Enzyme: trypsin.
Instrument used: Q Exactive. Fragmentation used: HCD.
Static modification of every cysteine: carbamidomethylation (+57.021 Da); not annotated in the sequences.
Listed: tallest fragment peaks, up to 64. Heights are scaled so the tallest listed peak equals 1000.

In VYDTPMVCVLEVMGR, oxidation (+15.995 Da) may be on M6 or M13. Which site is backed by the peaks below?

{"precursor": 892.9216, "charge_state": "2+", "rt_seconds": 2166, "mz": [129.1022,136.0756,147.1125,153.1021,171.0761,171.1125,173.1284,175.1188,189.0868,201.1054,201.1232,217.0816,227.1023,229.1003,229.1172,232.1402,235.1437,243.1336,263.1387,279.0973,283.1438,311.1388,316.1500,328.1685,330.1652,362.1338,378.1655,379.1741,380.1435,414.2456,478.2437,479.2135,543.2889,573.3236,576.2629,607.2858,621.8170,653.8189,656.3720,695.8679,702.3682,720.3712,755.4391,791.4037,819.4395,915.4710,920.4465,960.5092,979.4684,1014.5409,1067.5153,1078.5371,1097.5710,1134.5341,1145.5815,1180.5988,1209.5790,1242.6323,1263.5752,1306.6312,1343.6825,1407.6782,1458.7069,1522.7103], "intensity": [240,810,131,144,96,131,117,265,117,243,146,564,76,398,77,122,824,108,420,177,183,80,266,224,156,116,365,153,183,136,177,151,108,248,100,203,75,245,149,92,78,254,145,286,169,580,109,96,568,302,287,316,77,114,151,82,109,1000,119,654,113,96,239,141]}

The modification must be on M13, not on M6, to fit y6 at 720.3712, y8 at 979.4684 and y9 at 1078.5371. It sits on M13: VYDTPMVCVLEVM[Oxidation]GR.

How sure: very strong, 99%
Peak labels:
175.1188	y1
232.1402	y2
379.1741	y3
478.2437	y4
607.2858	y5
720.3712	y6
819.4395	y7
979.4684	y8
1078.5371	y9
1209.5790	y10
1306.6312	y11
653.8189	y11²⁺
1407.6782	y12
1522.7103	y13
263.1387	b2
378.1655	b3
479.2135	b4
576.2629	b5
414.2456	y4-CH4SO
543.2889	y5-CH4SO
656.3720	y6-CH4SO
755.4391	y7-CH4SO
915.4710	y8-CH4SO
1014.5409	y9-CH4SO
1145.5815	y10-CH4SO
1242.6323	y11-CH4SO
621.8170	y11-CH4SO²⁺
1343.6825	y12-CH4SO
1458.7069	y13-CH4SO
235.1437	a2
189.0868	internal-DT-CO
201.1054	internal-PM-CO
201.1232	internal-EV-CO
217.0816	internal-DT
229.1003	internal-PM
229.1172	internal-EV
243.1336	internal-LE
279.0973	internal-YD
328.1685	internal-PMV
362.1338	internal-YDT-H2O
380.1435	internal-YDT
136.0756	imm Y